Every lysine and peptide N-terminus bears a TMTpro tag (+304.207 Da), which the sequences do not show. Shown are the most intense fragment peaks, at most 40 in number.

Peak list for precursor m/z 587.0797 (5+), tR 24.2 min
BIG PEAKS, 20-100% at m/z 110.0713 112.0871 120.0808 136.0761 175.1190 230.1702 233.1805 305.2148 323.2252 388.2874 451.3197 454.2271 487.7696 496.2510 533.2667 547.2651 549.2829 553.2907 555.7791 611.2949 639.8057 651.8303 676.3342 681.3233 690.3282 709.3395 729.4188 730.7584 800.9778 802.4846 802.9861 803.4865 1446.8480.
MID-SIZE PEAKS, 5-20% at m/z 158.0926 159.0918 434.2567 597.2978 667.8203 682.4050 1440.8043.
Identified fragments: 305.21 intact tag; 110.07 immonium H; 451.32 y1; 547.27 b6(2+); 639.81 b8(2+); 611.29 b7(2+); 549.28 b2; 690.33 b9(2+); 681.32 b9-H2O(2+); 553.29 y6(2+); 487.77 y5(2+); 112.09 immonium R-NH3; 454.23 b5(2+); 159.09 immonium W; 434.26 b1
Proposed sequence: EDDRSWQGTADGGM(+15.99)MDRDHK
Conf.: 0.85
Not ruled out: EDDRSWQGTADGGMM(+15.99)DRDHK - 0.10
Positional isomers that this scan does not fully resolve.
Modified residues: oxidation on M14
Elemental formula: C107[13C]14H189N33[15N]4O43S2
Theoretical neutral mass: 2930.3532 Da
Matched intensity: 45%
Order taken from the database: D3-S5, A10-M14, D16-H19

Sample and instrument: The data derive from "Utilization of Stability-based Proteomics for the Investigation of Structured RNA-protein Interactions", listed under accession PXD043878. Species of origin: Homo sapiens. Experimental condition: strain: LNCaP; material: nuclear lysate. The peptides come from proteins digested with trypsin. Fragmentation was carried out by HCD, with Orbitrap Exploris 480 as the instrument.